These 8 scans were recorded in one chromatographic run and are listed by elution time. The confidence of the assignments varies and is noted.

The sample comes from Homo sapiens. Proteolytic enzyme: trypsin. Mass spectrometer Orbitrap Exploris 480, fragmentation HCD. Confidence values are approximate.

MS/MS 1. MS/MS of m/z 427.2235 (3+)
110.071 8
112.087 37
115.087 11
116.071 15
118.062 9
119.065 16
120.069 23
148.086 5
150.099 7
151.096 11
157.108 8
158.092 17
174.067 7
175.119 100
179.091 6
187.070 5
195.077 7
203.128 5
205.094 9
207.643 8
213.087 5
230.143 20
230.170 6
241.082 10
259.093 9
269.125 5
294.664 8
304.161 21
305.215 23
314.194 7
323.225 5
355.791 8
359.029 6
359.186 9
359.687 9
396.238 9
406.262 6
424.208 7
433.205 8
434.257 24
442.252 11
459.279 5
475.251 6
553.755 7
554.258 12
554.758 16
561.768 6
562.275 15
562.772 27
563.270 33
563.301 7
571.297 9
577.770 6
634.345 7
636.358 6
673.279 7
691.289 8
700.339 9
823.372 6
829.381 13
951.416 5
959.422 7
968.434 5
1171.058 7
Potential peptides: not identified
Measured neutral mass: 1278.649 Da

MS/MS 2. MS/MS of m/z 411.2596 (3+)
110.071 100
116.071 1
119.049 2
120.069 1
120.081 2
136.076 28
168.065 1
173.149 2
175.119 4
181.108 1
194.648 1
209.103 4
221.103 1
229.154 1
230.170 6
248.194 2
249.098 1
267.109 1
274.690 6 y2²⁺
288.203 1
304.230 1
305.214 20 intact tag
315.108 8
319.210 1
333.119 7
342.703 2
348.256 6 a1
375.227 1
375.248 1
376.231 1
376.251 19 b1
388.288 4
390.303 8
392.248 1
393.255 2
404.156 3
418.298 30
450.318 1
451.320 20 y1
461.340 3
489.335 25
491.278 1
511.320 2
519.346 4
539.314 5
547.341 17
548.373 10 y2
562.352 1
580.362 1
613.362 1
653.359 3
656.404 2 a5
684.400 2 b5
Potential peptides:
  (tmtpro)-AGPPGPK(tmtpro) (confidence 30%)
Measured neutral mass: 1230.757 Da

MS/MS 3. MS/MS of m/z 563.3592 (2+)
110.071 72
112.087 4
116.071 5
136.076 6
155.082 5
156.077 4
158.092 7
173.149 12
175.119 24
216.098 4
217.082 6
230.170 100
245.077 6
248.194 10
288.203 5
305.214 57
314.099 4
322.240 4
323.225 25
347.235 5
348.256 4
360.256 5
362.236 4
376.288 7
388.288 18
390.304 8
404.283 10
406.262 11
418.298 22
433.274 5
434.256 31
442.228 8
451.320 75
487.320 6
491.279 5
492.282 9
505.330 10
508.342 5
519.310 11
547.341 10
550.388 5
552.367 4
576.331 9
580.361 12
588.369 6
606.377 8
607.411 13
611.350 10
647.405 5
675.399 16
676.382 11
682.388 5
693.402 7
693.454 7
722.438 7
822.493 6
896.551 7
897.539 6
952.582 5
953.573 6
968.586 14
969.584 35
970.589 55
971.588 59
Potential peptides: none found
Measured neutral mass: 1124.704 Da

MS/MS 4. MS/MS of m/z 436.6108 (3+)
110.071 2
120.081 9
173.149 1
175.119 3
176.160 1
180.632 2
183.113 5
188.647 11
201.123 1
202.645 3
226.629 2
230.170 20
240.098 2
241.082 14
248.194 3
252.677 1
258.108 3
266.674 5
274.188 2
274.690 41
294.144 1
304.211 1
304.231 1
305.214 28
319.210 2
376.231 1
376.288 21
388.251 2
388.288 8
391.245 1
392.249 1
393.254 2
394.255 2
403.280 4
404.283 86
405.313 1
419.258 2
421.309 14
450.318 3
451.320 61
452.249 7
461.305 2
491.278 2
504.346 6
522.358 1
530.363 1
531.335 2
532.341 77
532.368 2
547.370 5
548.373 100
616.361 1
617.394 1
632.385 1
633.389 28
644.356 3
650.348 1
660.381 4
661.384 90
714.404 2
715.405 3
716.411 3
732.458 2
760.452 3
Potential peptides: no peptide assigned
Measured neutral mass: 1306.811 Da

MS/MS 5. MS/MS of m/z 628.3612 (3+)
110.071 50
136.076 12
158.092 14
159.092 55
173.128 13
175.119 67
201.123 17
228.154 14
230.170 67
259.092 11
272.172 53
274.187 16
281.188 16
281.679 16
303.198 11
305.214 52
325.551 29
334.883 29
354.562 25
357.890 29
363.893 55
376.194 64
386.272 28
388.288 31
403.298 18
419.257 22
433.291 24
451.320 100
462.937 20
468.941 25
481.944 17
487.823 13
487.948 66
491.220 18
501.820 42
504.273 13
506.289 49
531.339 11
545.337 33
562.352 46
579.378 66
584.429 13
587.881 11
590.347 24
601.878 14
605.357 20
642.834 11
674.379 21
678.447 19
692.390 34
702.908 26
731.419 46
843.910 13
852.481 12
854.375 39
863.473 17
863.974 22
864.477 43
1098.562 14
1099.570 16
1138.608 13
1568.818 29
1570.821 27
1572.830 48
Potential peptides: unknown
Measured neutral mass: 1882.062 Da

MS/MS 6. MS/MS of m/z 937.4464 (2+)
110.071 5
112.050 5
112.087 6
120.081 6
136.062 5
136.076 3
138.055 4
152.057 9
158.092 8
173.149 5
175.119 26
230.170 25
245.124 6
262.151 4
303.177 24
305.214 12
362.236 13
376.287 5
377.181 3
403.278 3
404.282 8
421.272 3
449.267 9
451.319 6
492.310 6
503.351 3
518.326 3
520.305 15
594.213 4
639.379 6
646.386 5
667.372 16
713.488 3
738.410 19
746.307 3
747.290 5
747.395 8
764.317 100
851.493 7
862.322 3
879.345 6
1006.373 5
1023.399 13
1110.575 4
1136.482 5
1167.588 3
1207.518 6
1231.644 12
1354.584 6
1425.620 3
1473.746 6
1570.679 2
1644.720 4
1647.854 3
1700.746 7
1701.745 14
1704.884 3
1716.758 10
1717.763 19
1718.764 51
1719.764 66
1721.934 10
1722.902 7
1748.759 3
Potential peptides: no confident match
Measured neutral mass: 1872.878 Da

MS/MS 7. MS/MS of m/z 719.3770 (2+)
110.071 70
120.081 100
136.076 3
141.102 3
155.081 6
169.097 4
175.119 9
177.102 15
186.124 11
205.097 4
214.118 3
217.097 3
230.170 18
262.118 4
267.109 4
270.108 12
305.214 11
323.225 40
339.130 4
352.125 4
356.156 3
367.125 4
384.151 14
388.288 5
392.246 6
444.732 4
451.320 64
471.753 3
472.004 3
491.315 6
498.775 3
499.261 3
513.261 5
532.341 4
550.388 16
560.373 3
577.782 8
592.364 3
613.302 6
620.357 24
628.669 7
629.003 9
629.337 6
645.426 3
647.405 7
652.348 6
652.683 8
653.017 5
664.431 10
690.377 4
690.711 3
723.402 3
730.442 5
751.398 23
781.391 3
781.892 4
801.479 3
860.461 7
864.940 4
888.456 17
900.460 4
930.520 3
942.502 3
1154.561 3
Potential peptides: no confident match
Measured neutral mass: 1436.739 Da

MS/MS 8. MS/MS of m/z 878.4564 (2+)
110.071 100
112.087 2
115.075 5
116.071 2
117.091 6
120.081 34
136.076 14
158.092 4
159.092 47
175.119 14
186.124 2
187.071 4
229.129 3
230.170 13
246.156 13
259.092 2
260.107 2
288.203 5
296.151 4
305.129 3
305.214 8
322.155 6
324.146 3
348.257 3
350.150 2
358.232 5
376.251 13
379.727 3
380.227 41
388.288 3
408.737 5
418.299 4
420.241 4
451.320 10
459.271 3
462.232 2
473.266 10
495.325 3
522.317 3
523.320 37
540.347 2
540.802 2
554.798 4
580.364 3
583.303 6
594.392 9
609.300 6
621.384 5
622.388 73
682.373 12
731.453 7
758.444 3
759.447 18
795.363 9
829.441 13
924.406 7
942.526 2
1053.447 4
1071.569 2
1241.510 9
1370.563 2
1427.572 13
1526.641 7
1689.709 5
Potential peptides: no peptide assigned
Measured neutral mass: 1754.898 Da
Seems to contain ions of: (tmtpro)-AFVHWYVGEGMEEGEFSEAR, charge 3, m/z 878.75; its peaks: y1 175.119, y2 246.156, y4 462.232, b2 523.320, y5 609.300, b3 622.388, b4 759.447, y7 795.363, y8 924.406, y9 1053.447, y11 1241.510, y13 1427.572, y14 1526.641, y15 1689.709